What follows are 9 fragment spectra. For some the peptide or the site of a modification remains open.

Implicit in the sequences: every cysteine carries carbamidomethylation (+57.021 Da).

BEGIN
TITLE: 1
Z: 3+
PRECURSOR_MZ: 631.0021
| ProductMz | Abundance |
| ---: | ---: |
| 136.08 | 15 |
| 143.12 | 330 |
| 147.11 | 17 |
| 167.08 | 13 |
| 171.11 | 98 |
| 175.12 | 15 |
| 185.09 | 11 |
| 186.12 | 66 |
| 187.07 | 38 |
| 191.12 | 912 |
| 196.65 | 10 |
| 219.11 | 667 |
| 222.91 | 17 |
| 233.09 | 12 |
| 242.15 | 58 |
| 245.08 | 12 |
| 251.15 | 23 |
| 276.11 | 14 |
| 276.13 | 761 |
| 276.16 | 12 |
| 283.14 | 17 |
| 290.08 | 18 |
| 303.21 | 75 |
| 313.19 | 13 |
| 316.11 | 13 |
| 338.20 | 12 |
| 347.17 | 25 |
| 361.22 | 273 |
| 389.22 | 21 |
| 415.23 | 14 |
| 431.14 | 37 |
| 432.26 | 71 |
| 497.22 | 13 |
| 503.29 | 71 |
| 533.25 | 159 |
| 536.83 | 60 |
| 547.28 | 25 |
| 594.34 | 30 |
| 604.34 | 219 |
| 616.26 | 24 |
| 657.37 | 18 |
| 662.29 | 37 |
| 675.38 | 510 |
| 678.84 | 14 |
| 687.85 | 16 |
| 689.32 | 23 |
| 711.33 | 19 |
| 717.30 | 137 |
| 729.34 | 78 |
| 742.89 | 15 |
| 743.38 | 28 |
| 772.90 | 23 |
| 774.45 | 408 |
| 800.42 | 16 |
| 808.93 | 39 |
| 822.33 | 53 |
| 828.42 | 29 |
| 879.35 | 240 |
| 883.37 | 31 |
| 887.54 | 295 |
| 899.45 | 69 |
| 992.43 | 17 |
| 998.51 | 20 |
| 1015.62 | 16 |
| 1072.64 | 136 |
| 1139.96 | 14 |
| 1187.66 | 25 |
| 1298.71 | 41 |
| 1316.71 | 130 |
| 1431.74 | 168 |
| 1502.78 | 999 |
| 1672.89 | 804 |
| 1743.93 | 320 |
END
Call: FAGIADEDGKLVATAERK
How sure: very strong
Precursor mass error: -0.1 ppm
Fragment annotation: y14 (1502.78), a2 (191.12), y16 (1672.89), b3 (276.13), b2 (219.11), y6 (675.38), y7 (774.45), int. GI-CO (143.12), y17 (1743.93), y8 (887.54), a4 (361.22), y5 (604.34), y13 (1431.74), y10 (1072.64), y12 (1316.71), int. GI (171.11), y2 (303.21), y3 (432.26), y4 (503.29), int. GK (186.12), y10^2+ (536.83), int. AGI (242.15), y12-H2O (1298.71), int. AD (187.07), int. ADED (431.14), y11^2+ (594.34), y14-NH3^2+ (743.38), y11 (1187.66), b4 (389.22), y6-H2O (657.37), y1 (147.11), y9 (1015.62), y14-H2O^2+ (742.89), y3-NH3 (415.23), int. ADE (316.11), int. AGIA (313.19), y6^2+ (338.20), int. DE (245.08)

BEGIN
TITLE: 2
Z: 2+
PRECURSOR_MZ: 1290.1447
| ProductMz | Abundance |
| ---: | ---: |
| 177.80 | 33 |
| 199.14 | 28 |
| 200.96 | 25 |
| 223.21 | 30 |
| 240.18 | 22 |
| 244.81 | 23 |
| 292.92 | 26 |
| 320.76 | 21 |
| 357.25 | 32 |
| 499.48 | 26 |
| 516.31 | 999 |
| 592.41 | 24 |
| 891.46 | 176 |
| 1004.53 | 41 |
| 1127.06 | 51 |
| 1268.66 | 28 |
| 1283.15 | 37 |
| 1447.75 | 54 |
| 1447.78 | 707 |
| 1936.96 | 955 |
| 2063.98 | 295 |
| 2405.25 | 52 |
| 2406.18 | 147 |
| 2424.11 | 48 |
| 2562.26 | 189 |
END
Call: VVESIDAMTADWTRLPYDVIER
How sure: strong
Precursor mass error: +0.4 ppm
Fragment annotation: y4 (516.31), y16 (1936.96), y11 (1447.78), b18 (2063.98), y7 (891.46), y8 (1004.53), b2 (199.14)

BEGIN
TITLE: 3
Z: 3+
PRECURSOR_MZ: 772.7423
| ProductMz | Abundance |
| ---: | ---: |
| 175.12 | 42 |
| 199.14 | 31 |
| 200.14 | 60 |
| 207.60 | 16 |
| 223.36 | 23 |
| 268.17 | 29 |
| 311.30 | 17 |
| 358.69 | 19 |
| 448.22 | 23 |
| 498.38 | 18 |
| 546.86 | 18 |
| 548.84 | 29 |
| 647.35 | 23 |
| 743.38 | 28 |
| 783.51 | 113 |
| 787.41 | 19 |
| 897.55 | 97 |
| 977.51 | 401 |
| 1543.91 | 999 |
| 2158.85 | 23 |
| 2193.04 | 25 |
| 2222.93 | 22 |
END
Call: YAKPVALGITGPGMTAEQARER
How sure: weak
Fragment annotation: y19^2+ (977.51), y1 (175.12), int. PVA (268.17), y15^2+ (787.41)

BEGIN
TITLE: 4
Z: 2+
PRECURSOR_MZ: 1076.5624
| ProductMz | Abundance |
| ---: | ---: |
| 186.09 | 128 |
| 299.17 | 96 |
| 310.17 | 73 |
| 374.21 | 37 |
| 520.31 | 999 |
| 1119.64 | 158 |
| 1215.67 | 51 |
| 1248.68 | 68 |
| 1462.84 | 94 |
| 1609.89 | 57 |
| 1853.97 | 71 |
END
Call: NALDEFTIEGINTTIPLYK
How sure: strong
Precursor mass error: +0.1 ppm
Fragment annotation: y4 (520.31), y10 (1119.64), b2 (186.09), b3 (299.17), y13 (1462.84), y2 (310.17), y16 (1853.97), y11 (1248.68), y14 (1609.89), int. PLY (374.21)

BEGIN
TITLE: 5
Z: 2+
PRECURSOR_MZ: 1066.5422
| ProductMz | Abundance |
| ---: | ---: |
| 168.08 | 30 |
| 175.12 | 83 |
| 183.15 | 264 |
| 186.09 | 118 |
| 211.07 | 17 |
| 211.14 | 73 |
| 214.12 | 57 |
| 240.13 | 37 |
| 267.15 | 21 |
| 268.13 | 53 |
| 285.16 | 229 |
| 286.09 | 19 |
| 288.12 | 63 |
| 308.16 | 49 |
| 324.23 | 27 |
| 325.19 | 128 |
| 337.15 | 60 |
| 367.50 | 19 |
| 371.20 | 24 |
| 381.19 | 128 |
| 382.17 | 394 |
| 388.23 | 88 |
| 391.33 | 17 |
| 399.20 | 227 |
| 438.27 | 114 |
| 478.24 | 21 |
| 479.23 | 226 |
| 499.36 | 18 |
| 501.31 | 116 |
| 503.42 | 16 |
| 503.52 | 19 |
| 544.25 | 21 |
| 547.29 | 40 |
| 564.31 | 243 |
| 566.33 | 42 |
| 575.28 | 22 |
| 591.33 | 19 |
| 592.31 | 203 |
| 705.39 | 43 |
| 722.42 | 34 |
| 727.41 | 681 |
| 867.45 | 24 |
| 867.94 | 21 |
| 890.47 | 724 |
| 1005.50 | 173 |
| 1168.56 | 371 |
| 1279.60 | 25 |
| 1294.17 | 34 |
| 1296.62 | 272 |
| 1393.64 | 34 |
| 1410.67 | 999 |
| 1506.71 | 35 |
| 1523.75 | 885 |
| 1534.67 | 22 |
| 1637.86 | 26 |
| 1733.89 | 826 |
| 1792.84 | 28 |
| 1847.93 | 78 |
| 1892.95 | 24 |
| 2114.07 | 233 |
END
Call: QGVNPILNQYDYPELNVR
How sure: very strong
Precursor mass error: +0.0 ppm
Fragment annotation: y11 (1410.67), y12 (1523.75), y14 (1733.89), y7 (890.47), y6 (727.41), b4-NH3 (382.17), y9 (1168.56), y10 (1296.62), int. PI-CO (183.15), b3 (285.16), b4 (399.20), b5-NH3 (479.23), b6-NH3 (592.31), y8 (1005.50), b4-H2O (381.19), int. NPI (325.19), b2 (186.09), y4 (501.31), int. NPIL (438.27), y3 (388.23), y1 (175.12), y15 (1847.93), int. PI (211.14), int. VN (214.12), b3-NH3 (268.13), b7-NH3 (705.39), int. PILNQ (566.33), y12-NH3 (1506.71), y11-NH3 (1393.64), b7 (722.42), b2-H2O (168.08), int. PIL (324.23), y10-NH3 (1279.60), y14^2+ (867.45), y3-NH3 (371.20), b5-H2O (478.24), b3-H2O (267.15), b6-H2O (591.33)

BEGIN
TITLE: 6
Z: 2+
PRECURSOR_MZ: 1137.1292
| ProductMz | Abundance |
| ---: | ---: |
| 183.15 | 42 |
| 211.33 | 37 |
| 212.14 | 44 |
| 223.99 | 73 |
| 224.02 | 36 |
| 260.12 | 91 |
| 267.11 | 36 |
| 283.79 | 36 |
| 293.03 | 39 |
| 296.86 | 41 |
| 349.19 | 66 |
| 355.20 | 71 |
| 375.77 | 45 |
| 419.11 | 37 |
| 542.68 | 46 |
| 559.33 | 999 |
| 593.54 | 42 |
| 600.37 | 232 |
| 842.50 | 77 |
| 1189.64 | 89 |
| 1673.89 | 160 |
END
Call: TASIKVIEEIMDAVTIPIMAK
How sure: strong
Precursor mass error: +0.7 ppm
Fragment annotation: y5 (559.33), b6 (600.37), y15 (1673.89), b3 (260.12), y11 (1189.64), b8 (842.50), b4-H2O (355.20), y3 (349.19)

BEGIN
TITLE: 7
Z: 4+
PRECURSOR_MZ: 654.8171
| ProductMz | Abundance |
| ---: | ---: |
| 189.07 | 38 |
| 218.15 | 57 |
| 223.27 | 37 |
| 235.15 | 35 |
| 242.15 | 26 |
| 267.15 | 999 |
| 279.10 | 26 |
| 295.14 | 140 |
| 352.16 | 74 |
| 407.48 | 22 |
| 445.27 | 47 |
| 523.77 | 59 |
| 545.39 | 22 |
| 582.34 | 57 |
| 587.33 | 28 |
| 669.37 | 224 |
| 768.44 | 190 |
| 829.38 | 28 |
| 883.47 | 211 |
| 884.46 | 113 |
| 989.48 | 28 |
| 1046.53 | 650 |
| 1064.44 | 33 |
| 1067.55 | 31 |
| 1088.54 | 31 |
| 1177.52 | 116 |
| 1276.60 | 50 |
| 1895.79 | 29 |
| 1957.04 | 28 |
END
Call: FFGMSEDGLKMDLVYDVSHNIAK
How sure: strong
Precursor mass error: -0.3 ppm
Fragment annotation: a2 (267.15), y9 (1046.53), y6 (669.37), y8 (883.47), y7 (768.44), b2 (295.14), b3 (352.16), y9^2+ (523.77), y5 (582.34), y2 (218.15), y4 (445.27), int. GM (189.07), int. YD (279.10)

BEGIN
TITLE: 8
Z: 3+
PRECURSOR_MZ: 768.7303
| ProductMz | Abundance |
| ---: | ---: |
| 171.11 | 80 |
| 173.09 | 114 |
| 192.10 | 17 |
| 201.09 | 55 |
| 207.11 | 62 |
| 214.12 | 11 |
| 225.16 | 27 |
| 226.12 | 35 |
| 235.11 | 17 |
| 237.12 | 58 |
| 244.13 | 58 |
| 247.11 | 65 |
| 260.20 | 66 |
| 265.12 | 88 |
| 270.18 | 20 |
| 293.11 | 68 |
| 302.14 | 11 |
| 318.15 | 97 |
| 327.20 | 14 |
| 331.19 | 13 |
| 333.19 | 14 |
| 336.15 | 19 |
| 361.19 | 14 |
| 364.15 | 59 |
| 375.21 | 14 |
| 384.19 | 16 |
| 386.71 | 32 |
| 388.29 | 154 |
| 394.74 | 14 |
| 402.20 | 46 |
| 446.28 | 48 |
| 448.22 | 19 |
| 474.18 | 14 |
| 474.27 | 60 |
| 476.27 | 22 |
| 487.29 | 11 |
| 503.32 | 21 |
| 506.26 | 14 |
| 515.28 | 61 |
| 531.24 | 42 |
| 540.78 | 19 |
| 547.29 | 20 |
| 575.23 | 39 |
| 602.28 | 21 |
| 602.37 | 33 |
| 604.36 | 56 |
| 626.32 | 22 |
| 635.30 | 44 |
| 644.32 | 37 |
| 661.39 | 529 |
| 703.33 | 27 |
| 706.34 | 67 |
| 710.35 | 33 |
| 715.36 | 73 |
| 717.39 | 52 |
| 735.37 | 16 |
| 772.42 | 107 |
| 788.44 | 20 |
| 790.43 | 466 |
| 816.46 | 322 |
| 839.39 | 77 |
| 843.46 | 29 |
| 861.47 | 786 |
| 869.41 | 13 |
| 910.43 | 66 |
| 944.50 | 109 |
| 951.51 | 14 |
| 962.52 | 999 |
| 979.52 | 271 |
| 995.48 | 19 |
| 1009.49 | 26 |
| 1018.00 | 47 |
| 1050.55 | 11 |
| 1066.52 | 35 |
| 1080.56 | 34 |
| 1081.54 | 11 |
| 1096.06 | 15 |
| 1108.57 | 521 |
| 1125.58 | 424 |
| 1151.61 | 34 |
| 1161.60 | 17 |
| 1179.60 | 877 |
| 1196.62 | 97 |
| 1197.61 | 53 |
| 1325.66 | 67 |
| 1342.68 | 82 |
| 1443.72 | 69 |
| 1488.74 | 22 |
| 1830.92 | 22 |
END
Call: LGVGFKDVYEAYTAEGTDKIK
How sure: very strong
Precursor mass error: +0.2 ppm
Fragment annotation: y9 (962.52), b11 (1179.60), y8 (861.47), y6 (661.39), b10 (1108.57), y7 (790.43), y10 (1125.58), b8 (816.46), b9 (979.52), y3 (388.29), int. TA (173.09), y9-H2O (944.50), y7-H2O (772.42), int. AYT-H2O (318.15), y11 (1196.62), int. YT (265.12), b12 (1342.68), b2 (171.11), b13 (1443.72), int. YE (293.11), y12 (1325.66), y2 (260.20), int. YT-H2O (247.11), int. AY-CO (207.11), b5 (474.27), int. YEA (364.15), int. YT-CO (237.12), int. KD (244.13), y5 (604.36), int. EA (201.09), b7 (717.39), a5 (446.28), y18^2+ (1018.00), int. GTDK (402.20), a11 (1151.61), b6 (602.37), y7-H2O^2+ (386.71), y8-H2O (843.46), y18-NH3^2+ (1009.49), y13 (1488.74), y16 (1830.92), y4 (503.32), b3 (270.18), int. AYT (336.15), int. GFKD (448.22), b11-H2O (1161.60), int. AY (235.11), y20^2+ (1096.06), int. KDVY (506.26), b4 (327.20), int. GVGF (361.19), int. GFK (333.19), y6^2+ (331.19), int. TAE (302.14), int. GVG (214.12)

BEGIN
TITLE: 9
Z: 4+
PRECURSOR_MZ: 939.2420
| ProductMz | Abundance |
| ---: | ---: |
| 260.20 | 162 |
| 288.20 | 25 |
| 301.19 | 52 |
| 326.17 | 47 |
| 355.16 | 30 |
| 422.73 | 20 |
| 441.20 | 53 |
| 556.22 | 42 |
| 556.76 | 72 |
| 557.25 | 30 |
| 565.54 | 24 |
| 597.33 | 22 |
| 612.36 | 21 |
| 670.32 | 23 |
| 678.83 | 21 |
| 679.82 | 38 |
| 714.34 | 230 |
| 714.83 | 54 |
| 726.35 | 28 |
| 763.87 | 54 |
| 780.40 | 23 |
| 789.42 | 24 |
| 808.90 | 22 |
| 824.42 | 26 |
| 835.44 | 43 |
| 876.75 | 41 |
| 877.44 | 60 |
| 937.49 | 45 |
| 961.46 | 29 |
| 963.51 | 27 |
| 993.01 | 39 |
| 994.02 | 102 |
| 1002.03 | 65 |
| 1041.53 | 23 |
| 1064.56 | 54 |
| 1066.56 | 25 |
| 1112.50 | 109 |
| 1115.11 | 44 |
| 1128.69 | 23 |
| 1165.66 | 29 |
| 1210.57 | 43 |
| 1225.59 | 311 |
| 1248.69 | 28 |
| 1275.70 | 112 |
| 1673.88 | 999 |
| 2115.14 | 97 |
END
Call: RPQSEQGSQNIMAVILQSLPQEAALTKIEYEGPK
How sure: strong
Precursor mass error: -0.5 ppm
Fragment annotation: y15 (1673.88), b11 (1225.59), b13^2+ (714.34), b10 (1112.50), y19 (2115.14), b10^2+ (556.76), y9 (1064.56), b14^2+ (763.87), y3 (301.19), y17^2+ (937.49), y18-NH3^2+ (993.01), b6-NH3^2+ (355.16), b6 (726.35), y11 (1248.69), y8 (963.51), b12-NH3^2+ (670.32), y14-NH3^2+ (780.40), b12^2+ (678.83)

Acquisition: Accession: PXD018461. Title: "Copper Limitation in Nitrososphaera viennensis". The sample analysed here came from Nitrososphaera viennensis EN76. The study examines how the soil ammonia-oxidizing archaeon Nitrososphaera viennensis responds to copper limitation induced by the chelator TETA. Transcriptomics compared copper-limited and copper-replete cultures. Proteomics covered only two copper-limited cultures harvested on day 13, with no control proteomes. Proteins were digested with trypsin. Mass spectrometer: Q Exactive Plus. Fragment peaks have been charge-reduced to 1+ wherever their charge could be determined.